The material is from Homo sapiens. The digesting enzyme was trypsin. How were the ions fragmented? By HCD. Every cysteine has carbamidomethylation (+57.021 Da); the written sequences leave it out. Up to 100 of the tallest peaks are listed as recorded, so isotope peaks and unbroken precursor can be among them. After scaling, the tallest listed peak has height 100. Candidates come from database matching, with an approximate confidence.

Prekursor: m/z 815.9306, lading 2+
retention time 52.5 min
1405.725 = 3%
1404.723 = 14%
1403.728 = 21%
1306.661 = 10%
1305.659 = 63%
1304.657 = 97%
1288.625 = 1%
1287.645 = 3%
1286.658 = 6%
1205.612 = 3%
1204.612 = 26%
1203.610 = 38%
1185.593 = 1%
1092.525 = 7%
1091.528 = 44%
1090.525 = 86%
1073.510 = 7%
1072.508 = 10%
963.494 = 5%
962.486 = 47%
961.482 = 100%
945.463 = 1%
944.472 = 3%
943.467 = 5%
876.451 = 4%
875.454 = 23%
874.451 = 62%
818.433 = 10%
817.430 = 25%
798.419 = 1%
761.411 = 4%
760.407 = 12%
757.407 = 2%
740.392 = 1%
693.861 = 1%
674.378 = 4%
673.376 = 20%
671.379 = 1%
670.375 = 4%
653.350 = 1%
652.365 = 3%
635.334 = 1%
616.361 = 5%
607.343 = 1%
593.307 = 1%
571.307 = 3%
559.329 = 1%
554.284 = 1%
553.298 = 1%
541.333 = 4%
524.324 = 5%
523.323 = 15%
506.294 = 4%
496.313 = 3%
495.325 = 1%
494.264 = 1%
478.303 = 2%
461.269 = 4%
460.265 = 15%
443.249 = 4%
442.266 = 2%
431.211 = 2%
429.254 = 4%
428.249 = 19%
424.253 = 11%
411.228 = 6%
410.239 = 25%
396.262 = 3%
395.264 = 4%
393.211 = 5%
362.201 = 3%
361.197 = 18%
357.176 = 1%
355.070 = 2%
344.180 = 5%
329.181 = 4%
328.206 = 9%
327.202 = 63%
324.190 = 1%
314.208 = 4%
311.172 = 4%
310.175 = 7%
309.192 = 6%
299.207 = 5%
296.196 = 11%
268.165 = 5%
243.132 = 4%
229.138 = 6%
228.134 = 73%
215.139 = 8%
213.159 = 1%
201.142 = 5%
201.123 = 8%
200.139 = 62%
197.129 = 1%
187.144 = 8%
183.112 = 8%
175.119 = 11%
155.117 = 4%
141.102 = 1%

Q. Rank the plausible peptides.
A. NLVTLESGGSGGVVWR
Est. probability: 99%

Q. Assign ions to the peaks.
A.
- 175.119: y1
- 361.197: y2
- 460.265: y3
- 559.329: y4
- 616.361: y5
- 673.376: y6
- 760.407: y7
- 874.451: y9
- 961.482: y10
- 1090.525: y11
- 1203.610: y12
- 1304.657: y13
- 1403.728: y14
- 228.134: b2
- 327.202: b3
- 428.249: b4
- 541.333: b5
- 670.375: b6
- 757.407: b7
- 943.467: y10-18
- 1185.593: y12-18
- 593.307: y12-18^2
- 309.192: b3-18
- 310.175: b3-17
- 410.239: b4-18
- 523.323: b5-18
- 652.365: b6-18
- 653.350: b6-17
- 200.139: a2
- 299.207: a3
- 183.112: int. VT-18
- 187.144: int. TL-28
- 197.129: int. TL-18
- 201.123: int. VT
- 213.159: int. LV
- 215.139: int. TL
- 243.132: int. LE
- 296.196: int. LVT-18
- 314.208: int. LVT
- 344.180: int. TLE
- 431.211: int. TLES
- 443.249: int. VTLE
- 201.142: a2 M+1
- 229.138: b2 M+1
- 328.206: b3 M+1
- 362.201: y2 M+1
- 429.254: b4 M+1
- 461.269: y3 M+1
- 524.324: b5-18 M+1
- 671.379: b6 M+1
- 674.378: y6 M+1
- 761.411: y7 M+1
- 875.454: y9 M+1
- 876.451: y9 M+2
- 944.472: y10-18 M+1
- 962.486: y10 M+1
- 963.494: y10 M+2
- 1091.528: y11 M+1
- 1092.525: y11 M+2
- 1204.612: y12 M+1
- 1205.612: y12 M+2
- 1305.659: y13 M+1
- 1306.661: y13 M+2
- 1404.723: y14 M+1
- 1405.725: y14 M+2

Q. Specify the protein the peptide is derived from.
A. F-box/WD repeat-containing protein 7 (FBXW7, Q969H0), residues 659 to 674.

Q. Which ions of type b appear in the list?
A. b2, b3, b4, b5, b6 and b7.

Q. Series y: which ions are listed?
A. y1, y2, y3, y4, y5, y6, y7, y9, y10, y11, y12, y13 and y14.

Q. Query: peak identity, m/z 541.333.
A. At m/z 541.333: b5, corresponding to the first 5 residues (NLVTL), charge 1+.